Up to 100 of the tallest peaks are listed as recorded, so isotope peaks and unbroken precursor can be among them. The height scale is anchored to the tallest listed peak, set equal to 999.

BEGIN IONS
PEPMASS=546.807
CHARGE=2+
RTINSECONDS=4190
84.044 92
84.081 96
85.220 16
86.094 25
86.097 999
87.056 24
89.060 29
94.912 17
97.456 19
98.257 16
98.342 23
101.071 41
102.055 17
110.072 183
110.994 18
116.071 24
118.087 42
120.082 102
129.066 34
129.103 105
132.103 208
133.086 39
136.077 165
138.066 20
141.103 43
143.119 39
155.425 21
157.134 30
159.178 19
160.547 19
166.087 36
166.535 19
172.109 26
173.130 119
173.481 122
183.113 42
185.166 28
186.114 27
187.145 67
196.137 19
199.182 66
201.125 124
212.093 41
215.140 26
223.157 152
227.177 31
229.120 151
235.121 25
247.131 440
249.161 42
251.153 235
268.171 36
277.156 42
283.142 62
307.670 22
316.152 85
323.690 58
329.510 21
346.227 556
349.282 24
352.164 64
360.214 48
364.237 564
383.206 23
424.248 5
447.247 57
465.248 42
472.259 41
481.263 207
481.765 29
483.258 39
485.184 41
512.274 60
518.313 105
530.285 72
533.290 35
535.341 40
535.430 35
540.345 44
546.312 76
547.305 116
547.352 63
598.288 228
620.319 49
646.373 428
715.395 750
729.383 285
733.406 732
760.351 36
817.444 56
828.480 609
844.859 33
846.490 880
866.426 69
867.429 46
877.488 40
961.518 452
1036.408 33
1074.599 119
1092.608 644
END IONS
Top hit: HILPGQSIDL
Probability: 0.99
Elemental formula: C49H81N13O15
Share of listed intensity explained: 78%
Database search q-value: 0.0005
Source protein: Ubiquitin-associated protein 2 (UBAP2, Q5T6F2)
Protein positions: 283-292
Species: Homo sapiens
Neutral mass: 1091.599 Da
Order not fixed by the main ion series: H1-I2, P4-G5
Fragment assignments:
84.044: imm(Q-NH3)
86.097: imm(L/I)
101.071: imm(Q)
110.072: imm(H)
132.103: y1
173.130: SI-CO internal
183.113: SI-H2O internal
199.182: IL-CO internal
201.125: SI internal
223.157: a2
227.177: IL internal
229.120: y2-H2O
247.131: y2
251.153: b2
283.142: PGQ internal
316.152: SID internal
323.690: b6++
346.227: b3-H2O
360.214: y3
364.237: b3
447.247: y4
472.259: b9-H2O++
481.263: b9++
481.765: b9++ 13C
483.258: PGQSI internal
518.313: b5
598.288: PGQSID internal
646.373: b6
715.395: b7-H2O
729.383: y7
733.406: b7
828.480: b8-H2O
846.490: b8
961.518: b9
1092.608: p

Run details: This one is from Homo sapiens. Conditions of this sample: run type: fraction series; strain: SK-N-MC expressing HLA-A*02:01; material: cells; health: Ewing sarcoma; treatment: untreated; extract: HLA class I peptides (bb7.2 immunoprecipitation); fraction: 2. The peptides were measured without protease digestion. MS instrument: Orbitrap Fusion.